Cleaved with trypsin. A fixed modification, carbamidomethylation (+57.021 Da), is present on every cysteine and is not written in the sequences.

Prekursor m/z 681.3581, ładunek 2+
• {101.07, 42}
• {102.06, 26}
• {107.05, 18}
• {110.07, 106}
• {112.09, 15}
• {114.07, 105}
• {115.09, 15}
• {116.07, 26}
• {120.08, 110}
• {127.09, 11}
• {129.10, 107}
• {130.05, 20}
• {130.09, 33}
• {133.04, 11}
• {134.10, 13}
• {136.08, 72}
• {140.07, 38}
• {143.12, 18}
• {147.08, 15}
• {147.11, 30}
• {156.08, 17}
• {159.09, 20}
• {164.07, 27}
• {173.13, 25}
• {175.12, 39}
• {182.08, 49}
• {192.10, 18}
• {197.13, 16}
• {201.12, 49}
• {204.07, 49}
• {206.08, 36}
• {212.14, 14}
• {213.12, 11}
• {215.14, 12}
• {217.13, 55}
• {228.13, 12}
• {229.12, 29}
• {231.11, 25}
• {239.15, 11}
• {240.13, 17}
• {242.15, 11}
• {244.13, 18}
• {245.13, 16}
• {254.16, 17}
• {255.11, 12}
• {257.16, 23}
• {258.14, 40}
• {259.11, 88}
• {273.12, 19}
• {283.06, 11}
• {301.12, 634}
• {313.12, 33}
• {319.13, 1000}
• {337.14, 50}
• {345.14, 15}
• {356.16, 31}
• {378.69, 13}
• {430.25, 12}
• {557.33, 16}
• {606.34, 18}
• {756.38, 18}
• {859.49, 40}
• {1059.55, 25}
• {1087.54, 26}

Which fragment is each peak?
immonium Q (101.07), immonium H (110.07), immonium R-NH3 (112.09), immonium F (120.08), y1-H2O+ (129.10), y1-NH3+ (130.09), y1+ (147.11), a2+ (231.11), y2-H2O+ (257.16), y2-NH3+ (258.14), b2+ (259.11), b3+ (356.16), b6++ (378.69), y7++ (430.25), y5+ (606.34), b6+ (756.38), y7+ (859.49), a9+ (1059.55), b9+ (1087.54)

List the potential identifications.
1. [Gln->pyro-Glu]-QFPFPRPPHQK (0.99)

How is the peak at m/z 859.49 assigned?
m/z 859.49 represents y7+, namely the last 7 residues (PRPPHQK), charge 1+.